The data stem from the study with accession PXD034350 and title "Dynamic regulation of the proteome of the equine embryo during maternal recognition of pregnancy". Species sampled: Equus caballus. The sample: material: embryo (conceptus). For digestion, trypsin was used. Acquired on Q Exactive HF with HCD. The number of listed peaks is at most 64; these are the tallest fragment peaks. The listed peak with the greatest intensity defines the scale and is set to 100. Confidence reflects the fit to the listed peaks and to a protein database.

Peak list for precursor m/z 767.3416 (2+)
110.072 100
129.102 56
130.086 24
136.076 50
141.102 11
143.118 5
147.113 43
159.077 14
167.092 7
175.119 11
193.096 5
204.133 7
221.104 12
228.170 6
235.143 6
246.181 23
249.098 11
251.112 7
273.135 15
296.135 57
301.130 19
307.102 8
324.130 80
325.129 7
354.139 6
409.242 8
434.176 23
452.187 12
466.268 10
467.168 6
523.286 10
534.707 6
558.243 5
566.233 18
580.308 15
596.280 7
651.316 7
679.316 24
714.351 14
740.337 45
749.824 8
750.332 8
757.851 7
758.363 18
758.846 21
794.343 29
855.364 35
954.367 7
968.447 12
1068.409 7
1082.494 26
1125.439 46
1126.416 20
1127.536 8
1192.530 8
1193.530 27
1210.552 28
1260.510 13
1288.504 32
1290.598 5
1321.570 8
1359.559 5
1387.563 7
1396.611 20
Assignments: 147.113 (y1 +K), 246.181 (y2 +V), 409.242 (y3 +Y), 466.268 (y4 +G), 523.286 (y5 +G), 580.308 (y6 +G), 740.337 (y7 +C(cam)), 855.364 (y8 +D), 968.447 (y9 +I), 1082.494 (y10 +N), 1210.552 (y11 +Q), 1396.611 (y12 +E(cam)), 324.130 (b2 +HE(cam)), 452.187 (b3 +Q), 566.233 (b4 +N), 679.316 (b5 +I), 794.343 (b6 +D), 954.367 (b7 +C(cam)), 1068.409 (b9 +GG), 534.707 (b9^2), 1125.439 (b10 +G), 1288.504 (b11 +Y), 1387.563 (b12 +V), 129.102 (y1-H2O), 130.086 (y1-NH3), 228.170 (y2-H2O), 1192.530 (y11-H2O), 1193.530 (y11-NH3), 434.176 (b3-H2O), 296.135 (a2), 651.316 (a5), 1260.510 (a11), 110.072 (immonium H), 136.076 (immonium Y)
Rank 1: HE(cam)QNIDC(cam)GGGYVK, probability 0.75 or H(cam)EQNIDC(cam)GGGYVK, probability 0.15 or something else, probability 0.10
The site of the modification is ambiguous.
Neutral mass: 1532.669 Da